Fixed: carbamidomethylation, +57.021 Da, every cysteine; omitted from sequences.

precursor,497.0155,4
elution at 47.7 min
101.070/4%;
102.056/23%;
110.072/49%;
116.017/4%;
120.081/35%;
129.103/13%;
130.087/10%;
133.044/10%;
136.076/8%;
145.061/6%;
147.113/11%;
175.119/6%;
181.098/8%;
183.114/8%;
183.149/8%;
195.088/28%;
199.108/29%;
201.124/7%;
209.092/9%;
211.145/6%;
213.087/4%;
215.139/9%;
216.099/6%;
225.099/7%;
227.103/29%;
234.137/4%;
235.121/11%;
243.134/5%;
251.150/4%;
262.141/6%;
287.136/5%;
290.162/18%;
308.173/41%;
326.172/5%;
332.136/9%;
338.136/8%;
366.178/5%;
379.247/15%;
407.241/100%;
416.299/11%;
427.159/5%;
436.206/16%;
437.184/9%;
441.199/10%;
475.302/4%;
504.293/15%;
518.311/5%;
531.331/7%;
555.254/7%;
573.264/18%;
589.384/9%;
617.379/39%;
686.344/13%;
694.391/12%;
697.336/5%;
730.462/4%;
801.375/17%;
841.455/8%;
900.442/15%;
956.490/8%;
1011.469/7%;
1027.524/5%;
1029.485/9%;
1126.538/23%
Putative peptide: HGLVPIIEPEVDIHSSDK
Assignment confidence: 0.99
Other possibilities: none close
Bonds covered: 15 of 17
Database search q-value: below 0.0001
Measured neutral mass: 1984.033 Da
Residues the ladder does not order: H1-G2
Peaks accounted for: 102.06 imm(E), 110.07 imm(H), 129.10 y1-H2O, 130.09 y1-NH3, 147.11 y1, 183.15 internal-PI-CO, 195.09 b2, 199.11 internal-EP-CO, 209.09 internal-EP-H2O, 211.15 internal-PI, 215.14 internal-IE-CO, 225.10 internal-HS, 227.10 internal-EP, 243.13 internal-IE, 251.15 internal-IH, 262.14 y2, 287.14 y5++, 290.16 b3-H2O, 308.17 b3, 326.17 internal-PEV, 366.18 internal-DIH, 379.25 a4, 407.24 b4, 427.16 internal-HSSD, 436.21 y4, 441.20 internal-PEVD, 504.29 b5, 555.25 y5-H2O, 573.26 y5, 589.38 a6, 617.38 b6, 686.34 y6, 730.46 b7, 801.38 y7, 900.44 y8, 1011.47 y9-H2O, 1029.49 y9, 1126.54 y10
Likely also present: HPDSFCSGAADFYDKLR [z=4] - 175.12 y1, 235.12 b2, 416.30 y3, 694.39 y5, 841.46 y6, 956.49 y7, 1027.52 y8

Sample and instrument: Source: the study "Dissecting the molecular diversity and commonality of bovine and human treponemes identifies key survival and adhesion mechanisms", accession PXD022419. The sample: material: cell pellet. Digestion was done with trypsin. MS used: Q Exactive.